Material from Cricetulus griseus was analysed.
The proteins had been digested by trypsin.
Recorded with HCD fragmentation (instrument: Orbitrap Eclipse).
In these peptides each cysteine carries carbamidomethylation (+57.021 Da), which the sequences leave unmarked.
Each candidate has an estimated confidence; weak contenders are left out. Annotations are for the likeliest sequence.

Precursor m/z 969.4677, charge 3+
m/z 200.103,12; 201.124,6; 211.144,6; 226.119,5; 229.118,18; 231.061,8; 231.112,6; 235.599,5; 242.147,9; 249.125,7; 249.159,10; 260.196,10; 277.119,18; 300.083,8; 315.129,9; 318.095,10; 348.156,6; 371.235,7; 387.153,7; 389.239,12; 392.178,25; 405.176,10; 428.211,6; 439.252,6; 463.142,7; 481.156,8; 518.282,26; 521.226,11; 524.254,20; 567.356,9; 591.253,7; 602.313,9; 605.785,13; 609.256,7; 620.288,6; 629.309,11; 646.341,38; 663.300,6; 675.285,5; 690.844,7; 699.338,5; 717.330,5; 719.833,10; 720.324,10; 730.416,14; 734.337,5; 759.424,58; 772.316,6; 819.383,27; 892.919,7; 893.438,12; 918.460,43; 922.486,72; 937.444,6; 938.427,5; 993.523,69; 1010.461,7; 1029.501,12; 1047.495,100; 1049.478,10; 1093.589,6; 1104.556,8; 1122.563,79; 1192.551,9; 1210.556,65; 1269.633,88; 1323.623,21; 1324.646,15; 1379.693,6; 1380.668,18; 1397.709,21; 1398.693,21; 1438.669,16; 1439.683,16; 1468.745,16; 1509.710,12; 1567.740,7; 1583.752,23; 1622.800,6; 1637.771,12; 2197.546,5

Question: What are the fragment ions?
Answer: y2 +LK at 260.196, y3 +E at 389.239, y4 +E at 518.282, y5 +Q at 646.341, y6 +L at 759.424, y7 +Y at 922.486, y8 +A at 993.523, y9 +E at 1122.563, y10 +F at 1269.633, y11 +Q at 1397.709, y11(2+) at 699.338, y12 +A at 1468.745, y13 +D at 1583.752, b2 +DD at 231.061, b3 +S at 318.095, b4 +Y at 481.156, b5 +K at 609.256, b7 +PI at 819.383, b8 +V at 918.460, b9 +E at 1047.495, b9(2+) at 524.254, b10 +Y at 1210.556, b10(2+) at 605.785, b11 +I at 1323.623, b12 +D at 1438.669, b12(2+) at 719.833, b13 +A at 1509.710, b14 +Q at 1637.771, b15(2+) +F at 892.919, b23(2+) at 1380.668, y3-H2O at 371.235, y5-NH3 at 629.309, y9-H2O at 1104.556, y11-H2O at 1379.693, y11-NH3(2+) at 690.844, b3-H2O at 300.083, b4-H2O at 463.142, b9-H2O at 1029.501, b10-H2O at 1192.551, internal AQ at 200.103, internal VE-CO at 201.124, internal PI at 211.144, internal VE at 229.118, internal LQ at 242.147, internal FE-CO at 249.125, internal FE at 277.119, internal DAQ at 315.129, internal FEA at 348.156, internal QEE at 387.153, internal VEY at 392.178, internal QFE at 405.176, internal IDAQ at 428.211, internal PIVE at 439.252, internal EYID at 521.226, b12 M+1 at 1439.683

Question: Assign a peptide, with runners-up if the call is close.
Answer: DDSYKPIVEYIDAQFEAYLQEELK
Posterior probability: 0.99
Could also be: none found

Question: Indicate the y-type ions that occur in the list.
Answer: y2, y3, y4, y5, y6, y7, y8, y9, y10, y11, y12 and y13.

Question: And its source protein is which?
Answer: Septin (Septin11, A0A9J7J874), residues 113 to 136; number of other genes with the same peptide: 5.

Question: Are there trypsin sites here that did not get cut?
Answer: Count: 0.